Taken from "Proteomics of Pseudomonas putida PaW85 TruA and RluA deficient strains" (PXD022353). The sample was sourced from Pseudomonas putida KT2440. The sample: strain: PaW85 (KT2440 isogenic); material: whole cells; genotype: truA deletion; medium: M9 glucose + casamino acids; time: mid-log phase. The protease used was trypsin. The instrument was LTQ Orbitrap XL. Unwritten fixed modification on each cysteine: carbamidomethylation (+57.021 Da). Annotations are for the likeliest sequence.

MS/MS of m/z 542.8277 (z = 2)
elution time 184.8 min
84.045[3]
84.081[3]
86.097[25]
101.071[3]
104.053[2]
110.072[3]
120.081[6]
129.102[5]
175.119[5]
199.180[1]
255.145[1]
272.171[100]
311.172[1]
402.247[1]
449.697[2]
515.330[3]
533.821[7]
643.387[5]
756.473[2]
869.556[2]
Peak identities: immonium L/I at 86.10, precursor-H2O++ at 533.82, y1 at 175.12, y5 at 643.39, immonium Q-NH3 at 84.05, y4 at 515.33, a1 at 101.07, y6 at 756.47, y7 at 869.56, b3-H2O at 311.17, y3 at 402.25
Candidates, best first:
  QSLLQLLNR (0.99)
Modifications: none | Chemical formula: C47H85N15O14 | Monoisotopic mass: 1083.6400 Da | Mass error: +0.7 ppm | Matched intensity: 32% | Cleavages seen: 6 of 8 | Protein match: DUF58 domain-containing protein (PP_2031, Q88LA4) | Position in protein: 159-167 | Organism: Pseudomonas putida | Order taken from the database: Q1-S2, L7-N8